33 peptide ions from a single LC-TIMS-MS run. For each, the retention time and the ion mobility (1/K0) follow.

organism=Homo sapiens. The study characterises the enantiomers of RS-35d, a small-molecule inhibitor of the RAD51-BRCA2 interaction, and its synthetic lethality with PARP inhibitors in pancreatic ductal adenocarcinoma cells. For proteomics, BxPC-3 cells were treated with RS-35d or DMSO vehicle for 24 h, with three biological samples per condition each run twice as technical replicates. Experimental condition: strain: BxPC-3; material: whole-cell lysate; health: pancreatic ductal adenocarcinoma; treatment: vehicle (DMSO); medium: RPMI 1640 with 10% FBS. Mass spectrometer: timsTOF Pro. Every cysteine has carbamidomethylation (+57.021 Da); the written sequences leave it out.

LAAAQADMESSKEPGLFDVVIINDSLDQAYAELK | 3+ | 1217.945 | 57.1 min | 1.108
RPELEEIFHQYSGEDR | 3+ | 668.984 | 33.0 min | 0.869
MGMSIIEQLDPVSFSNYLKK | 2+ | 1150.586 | 51.7 min | 1.282
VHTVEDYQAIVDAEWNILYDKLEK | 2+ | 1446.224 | 52.6 min | 1.369
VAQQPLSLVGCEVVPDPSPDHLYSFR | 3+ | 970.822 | 45.0 min | 0.996
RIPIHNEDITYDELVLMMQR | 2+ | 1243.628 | 42.4 min | 1.274
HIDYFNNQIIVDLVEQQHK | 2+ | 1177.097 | 43.6 min | 1.245
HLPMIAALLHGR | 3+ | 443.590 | 35.2 min | 0.759
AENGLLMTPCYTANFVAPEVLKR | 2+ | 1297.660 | 44.9 min | 1.322
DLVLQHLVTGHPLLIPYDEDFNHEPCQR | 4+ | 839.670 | 46.2 min | 1.033
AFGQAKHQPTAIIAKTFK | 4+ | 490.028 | 21.4 min | 0.810
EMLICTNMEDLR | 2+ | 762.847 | 38.1 min | 1.024
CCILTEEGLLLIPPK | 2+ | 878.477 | 48.1 min | 1.142
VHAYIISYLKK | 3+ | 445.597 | 25.5 min | 0.741
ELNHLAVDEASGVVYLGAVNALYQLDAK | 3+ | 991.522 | 54.4 min | 1.171
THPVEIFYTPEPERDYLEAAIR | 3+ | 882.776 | 41.4 min | 0.987
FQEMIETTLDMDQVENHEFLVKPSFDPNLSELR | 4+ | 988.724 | 49.4 min | 1.052
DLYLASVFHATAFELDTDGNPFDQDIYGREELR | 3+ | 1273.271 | 56.6 min | 1.174
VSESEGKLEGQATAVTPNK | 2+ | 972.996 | 19.5 min | 1.164
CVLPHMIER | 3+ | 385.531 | 24.3 min | 0.748
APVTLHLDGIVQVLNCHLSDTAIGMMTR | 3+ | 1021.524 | 54.1 min | 1.053
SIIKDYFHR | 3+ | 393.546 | 23.4 min | 0.692
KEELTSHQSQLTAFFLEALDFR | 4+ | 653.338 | 53.4 min | 0.907
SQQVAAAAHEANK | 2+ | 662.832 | 10.9 min | 0.963
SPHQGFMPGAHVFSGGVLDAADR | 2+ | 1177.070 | 34.0 min | 1.219
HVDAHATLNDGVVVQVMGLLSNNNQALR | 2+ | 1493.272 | 49.8 min | 1.371
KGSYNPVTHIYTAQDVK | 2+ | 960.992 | 22.3 min | 1.108
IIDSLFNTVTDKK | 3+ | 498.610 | 33.8 min | 0.789
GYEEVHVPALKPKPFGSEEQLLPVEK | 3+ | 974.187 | 36.0 min | 1.012
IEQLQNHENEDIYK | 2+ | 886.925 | 20.5 min | 1.057
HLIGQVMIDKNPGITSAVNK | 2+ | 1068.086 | 29.1 min | 1.182
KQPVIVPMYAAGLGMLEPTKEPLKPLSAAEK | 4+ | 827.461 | 42.7 min | 1.031
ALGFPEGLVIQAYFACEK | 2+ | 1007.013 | 54.6 min | 1.166